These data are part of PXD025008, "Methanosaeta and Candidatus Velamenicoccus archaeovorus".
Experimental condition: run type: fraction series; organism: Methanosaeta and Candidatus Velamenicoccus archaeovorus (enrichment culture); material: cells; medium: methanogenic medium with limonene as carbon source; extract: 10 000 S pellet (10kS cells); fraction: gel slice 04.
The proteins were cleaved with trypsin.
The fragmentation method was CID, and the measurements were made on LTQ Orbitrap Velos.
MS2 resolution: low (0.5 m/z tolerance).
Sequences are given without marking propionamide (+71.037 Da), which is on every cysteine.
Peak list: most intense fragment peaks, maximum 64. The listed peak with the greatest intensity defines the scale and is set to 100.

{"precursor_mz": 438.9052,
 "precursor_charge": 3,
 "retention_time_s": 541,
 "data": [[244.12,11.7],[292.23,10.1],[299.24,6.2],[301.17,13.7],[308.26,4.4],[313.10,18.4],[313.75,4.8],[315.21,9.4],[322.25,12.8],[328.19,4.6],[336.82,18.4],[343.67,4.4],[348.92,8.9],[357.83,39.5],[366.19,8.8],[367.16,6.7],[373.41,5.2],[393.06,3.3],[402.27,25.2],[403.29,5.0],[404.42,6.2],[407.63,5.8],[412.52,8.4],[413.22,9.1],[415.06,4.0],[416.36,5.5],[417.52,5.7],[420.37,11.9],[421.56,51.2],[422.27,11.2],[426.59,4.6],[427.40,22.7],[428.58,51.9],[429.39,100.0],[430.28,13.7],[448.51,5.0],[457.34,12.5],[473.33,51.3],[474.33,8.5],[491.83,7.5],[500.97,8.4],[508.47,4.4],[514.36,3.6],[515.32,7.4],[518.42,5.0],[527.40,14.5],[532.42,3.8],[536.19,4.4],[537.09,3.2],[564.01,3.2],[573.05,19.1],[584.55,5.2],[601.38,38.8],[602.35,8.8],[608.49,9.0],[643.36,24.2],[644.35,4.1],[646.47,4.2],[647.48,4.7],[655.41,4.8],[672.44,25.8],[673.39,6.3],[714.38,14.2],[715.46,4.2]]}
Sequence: KVAESQAQASAPK, probability 99%
Modified residues: none; Chemical formula: C55H95N17O20; Calculated monoisotopic mass: 1313.6939 Da; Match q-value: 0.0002
Peak labels:
- 473.33: y5+
- 421.56: b8++
- 357.83: b7++
- 601.38: y6+
- 672.44: y7+
- 402.27: y4+
- 643.36: b6+
- 336.82: y7++
- 527.40: b11-H2O++
- 714.38: b7+
- 301.17: y6++
- 322.25: b6++
- 457.34: b9++
- 244.12: y2+
- 315.21: y3+
- 348.92: b7-H2O++
- 602.35: y6+ isotope
- 474.33: y5+ isotope
- 500.97: b10++
- 515.32: b5+
- 673.39: y7+ isotope
- 299.24: b3+
- 403.29: y4+ isotope
- 715.46: b7+ isotope
- 644.35: b6+ isotope